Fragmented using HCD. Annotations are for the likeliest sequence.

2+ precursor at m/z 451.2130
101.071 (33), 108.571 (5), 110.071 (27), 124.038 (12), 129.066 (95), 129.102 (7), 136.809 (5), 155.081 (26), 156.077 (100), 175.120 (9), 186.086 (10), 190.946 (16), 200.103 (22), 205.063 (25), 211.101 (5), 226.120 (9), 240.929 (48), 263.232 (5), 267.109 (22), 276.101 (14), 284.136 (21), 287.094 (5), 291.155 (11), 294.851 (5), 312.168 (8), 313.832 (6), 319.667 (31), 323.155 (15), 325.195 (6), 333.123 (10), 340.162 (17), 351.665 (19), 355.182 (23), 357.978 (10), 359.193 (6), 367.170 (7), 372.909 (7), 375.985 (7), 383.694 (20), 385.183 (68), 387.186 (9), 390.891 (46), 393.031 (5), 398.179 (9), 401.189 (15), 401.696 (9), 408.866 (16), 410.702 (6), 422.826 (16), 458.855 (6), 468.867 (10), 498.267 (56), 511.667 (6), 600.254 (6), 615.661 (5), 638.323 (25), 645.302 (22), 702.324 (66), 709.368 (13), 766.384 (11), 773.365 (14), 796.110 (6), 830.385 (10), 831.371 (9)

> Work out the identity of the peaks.
156.077 y1, 284.136 y2, 385.183 y3, 498.267 y4, 645.302 y5, 323.155 y5++, 702.324 y6, 351.665 y6++, 773.365 y7, 387.186 y7++, 830.385 y8, 129.066 b2, 200.103 b3, 267.109 y2-NH3, 367.170 y3-H2O, 291.155 y5-CH4SO++, 638.323 y6-CH4SO, 319.667 y6-CH4SO++, 709.368 y7-CH4SO, 355.182 y7-CH4SO++, 766.384 y8-CH4SO, 340.162 b5-CH4SO, 101.071 a2, 186.086 GAG internal, 205.063 GM[Oxidation] internal, 276.101 AGM[Oxidation] internal, 333.123 GAGM[Oxidation] internal, 110.071 Imm-H

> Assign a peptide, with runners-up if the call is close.
AGAGM[Oxidation]ITQH (0.99)

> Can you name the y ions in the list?
y1, y2, y3, y4, y5, y6, y7 and y8.

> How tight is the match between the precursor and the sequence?
The calculated m/z equals 451.2135; accordingly, the error equals -1.0 ppm.

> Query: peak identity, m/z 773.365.
The peak at m/z 773.365 is assigned to y7, which represents the last 7 residues (AGMITQH), charge 1+.

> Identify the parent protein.
SAFB-like transcription modulator (SLTM, Q9NWH9), residues 989 to 997.